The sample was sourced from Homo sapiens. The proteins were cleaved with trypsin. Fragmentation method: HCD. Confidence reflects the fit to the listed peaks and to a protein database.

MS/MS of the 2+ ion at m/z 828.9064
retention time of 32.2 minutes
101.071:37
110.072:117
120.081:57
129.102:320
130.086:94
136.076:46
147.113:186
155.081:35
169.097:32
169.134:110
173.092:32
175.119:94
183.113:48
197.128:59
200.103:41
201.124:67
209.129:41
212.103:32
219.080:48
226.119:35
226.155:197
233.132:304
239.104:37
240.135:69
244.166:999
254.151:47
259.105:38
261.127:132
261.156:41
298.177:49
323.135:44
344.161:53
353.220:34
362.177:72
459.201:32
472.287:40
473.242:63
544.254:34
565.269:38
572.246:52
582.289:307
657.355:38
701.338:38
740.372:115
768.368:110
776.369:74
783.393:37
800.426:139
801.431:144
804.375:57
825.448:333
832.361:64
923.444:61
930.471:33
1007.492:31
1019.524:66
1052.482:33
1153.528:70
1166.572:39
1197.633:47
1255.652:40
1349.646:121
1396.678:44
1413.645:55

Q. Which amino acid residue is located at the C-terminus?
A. Residue: lysine (K).

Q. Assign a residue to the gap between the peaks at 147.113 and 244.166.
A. A gap of 97.053 fits proline (P), residue mass 97.053.

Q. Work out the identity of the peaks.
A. 147.113: y1 +K, 244.166: y2 +P, 473.242: y4 +ND, 657.355: y6 +AI, 825.448: y8 +PA, 1019.524: y10 +GH, 1396.678: y13 +TEF, 261.127: b2 +M(ox)I, 362.177: b3 +T, 832.361: b7, 1413.645: b13, 129.102: y1-H2O, 130.086: y1-NH3, 226.155: y2-H2O, 197.128: b2-CH4SO, 298.177: b3-CH4SO, 344.161: b3-H2O, 768.368: b7-CH4SO, 1007.492: b10-CH4SO, 1349.646: b13-CH4SO, 233.132: a2, 804.375: a7, 169.097: int PA, 240.135: int PAA, 353.220: int PAAI, 582.289: int PAAIND, 110.072: Imm-H, 120.081: Imm-F

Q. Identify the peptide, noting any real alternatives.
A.
1. M(ox)ITEFGHPAAINDPK (0.99)

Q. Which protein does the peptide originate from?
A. WD repeat-containing protein WRAP73 (WRAP73, Q9P2S5), residues 257 to 271.